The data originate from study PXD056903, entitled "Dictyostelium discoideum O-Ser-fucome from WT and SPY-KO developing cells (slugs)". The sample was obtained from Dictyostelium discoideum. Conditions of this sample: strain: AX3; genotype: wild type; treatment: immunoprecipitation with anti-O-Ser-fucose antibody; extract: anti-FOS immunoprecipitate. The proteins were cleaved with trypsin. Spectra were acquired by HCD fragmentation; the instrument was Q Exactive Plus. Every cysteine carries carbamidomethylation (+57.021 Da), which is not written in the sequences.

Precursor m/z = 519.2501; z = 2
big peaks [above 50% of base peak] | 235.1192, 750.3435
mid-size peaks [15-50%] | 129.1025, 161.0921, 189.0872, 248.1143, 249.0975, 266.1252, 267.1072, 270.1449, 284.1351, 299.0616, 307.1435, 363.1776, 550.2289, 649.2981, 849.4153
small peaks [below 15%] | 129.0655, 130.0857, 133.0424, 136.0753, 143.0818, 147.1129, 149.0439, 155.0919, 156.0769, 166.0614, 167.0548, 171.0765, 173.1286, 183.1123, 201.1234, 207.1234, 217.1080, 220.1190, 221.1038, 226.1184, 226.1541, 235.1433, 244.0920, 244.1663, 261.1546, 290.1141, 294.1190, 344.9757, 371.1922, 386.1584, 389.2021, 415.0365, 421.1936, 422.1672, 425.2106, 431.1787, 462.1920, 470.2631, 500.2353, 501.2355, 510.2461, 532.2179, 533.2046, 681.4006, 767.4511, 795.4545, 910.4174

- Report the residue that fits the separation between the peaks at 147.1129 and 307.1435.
  The distance between the peaks is 160.0306, which fits the residue mass of cysteine (C) with carbamidomethylation, 160.0306.

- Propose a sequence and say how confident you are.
  * STVTVQDCK | 99%

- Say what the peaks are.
  750.3435 (y6) | 267.1072 (y4-NH3(2+)) | 307.1435 (y2) | 129.1025 (y1-H2O) | 849.4153 (y7) | 270.1449 (b3-H2O) | 189.0872 (b2) | 550.2289 (y4) | 649.2981 (y5) | 161.0921 (a2) | 171.0765 (b2-H2O) | 510.2461 (parent-H2O(2+)) | 422.1672 (y3) | 147.1129 (y1) | 425.2106 (y7(2+)) | 533.2046 (y4-NH3) | 130.0857 (y1-NH3) | 470.2631 (b5-H2O) | 532.2179 (y4-H2O) | 133.0424 (imm(C(cam))) | 371.1922 (b4-H2O) | 389.2021 (b4) | 290.1141 (y2-NH3)

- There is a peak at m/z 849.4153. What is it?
  m/z 849.4153 = y7; the last 7 residues (VTVQDCK), charge 1+.

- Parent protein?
  RCR-type E3 ubiquitin transferase (DDB_G0284853, Q54P29), residues 1675 to 1683.

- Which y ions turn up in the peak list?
  y1, y2, y3, y4, y5, y6 and y7.